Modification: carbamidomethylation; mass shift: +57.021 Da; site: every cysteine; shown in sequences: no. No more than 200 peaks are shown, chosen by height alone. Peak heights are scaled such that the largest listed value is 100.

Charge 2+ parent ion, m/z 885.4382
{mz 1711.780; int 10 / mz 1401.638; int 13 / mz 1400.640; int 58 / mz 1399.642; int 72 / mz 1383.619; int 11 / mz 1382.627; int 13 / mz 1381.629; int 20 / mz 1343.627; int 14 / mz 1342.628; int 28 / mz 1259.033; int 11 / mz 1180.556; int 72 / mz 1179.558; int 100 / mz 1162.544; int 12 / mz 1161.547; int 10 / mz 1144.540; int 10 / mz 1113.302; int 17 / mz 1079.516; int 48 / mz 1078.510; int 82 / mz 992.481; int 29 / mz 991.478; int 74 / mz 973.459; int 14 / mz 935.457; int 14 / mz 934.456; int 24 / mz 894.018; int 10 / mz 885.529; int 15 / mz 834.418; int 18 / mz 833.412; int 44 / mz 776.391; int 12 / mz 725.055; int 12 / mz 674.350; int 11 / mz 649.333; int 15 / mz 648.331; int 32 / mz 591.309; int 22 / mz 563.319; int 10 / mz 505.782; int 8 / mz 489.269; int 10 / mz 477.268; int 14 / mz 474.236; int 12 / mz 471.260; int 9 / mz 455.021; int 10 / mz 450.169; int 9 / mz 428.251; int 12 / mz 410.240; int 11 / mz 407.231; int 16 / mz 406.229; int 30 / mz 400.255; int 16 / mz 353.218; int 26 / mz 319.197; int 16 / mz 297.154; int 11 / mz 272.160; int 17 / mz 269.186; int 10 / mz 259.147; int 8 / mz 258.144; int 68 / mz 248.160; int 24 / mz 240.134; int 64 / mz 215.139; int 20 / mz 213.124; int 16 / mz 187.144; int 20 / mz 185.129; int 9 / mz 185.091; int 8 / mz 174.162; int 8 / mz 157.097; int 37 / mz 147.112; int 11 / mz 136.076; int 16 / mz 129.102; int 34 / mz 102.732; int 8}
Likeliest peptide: GVTLGYTSGTGQGNASATK, very high
PTMs: none; Cleavages seen: 17 of 18; Protein match: Lipoprotein LpqH (lpqH, P9WK61); Position in protein: 107-125; Precursor neutral mass: 1768.862 Da; Cleavage: one end was not made by the enzyme
Labelled peaks: 147.112 is y1; 248.160 is y2; 319.197 is y3; 406.229 is y4; 477.268 is y5; 648.331 is y7; 776.391 is y8; 833.412 is y9; 934.456 is y10; 991.478 is y11; 1078.510 is y12; 1342.628 is y14; 1399.642 is y15; 157.097 is b2; 258.144 is b3; 428.251 is b5; 591.309 is b6; 1179.558 is b13; 973.459 is y11-18; 1381.629 is y15-18; 240.134 is b3-18; 353.218 is b4-18; 410.240 is b5-18; 674.350 is b7-18; 1161.547 is b13-18; 1162.544 is b13-17; 129.102 is a2; 400.255 is a5; 563.319 is a6; 187.144 is int. TL-28; 215.139 is int. TL; 272.160 is int. TLG; 136.076 is imm. Y; 259.147 is b3 iso1; 407.231 is y4 iso1; 649.333 is y7 iso1; 834.418 is y9 iso1; 935.457 is y10 iso1; 992.481 is y11 iso1; 1079.516 is y12 iso1; 1180.556 is b13 iso1; 1343.627 is y14 iso1; 1382.627 is y15-18 iso1; 1383.619 is y15-18 iso2; 1400.640 is y15 iso1; 1401.638 is y15 iso2

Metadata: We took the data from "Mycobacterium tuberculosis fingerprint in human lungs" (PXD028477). The study's record names Homo sapiens and Mycobacterium tuberculosis H37Rv. Experimental condition: material: exhaled breath condensate; extract: total protein, trypsin digest. Enzymatic digestion was performed using trypsin. Run on Q Exactive HF-X.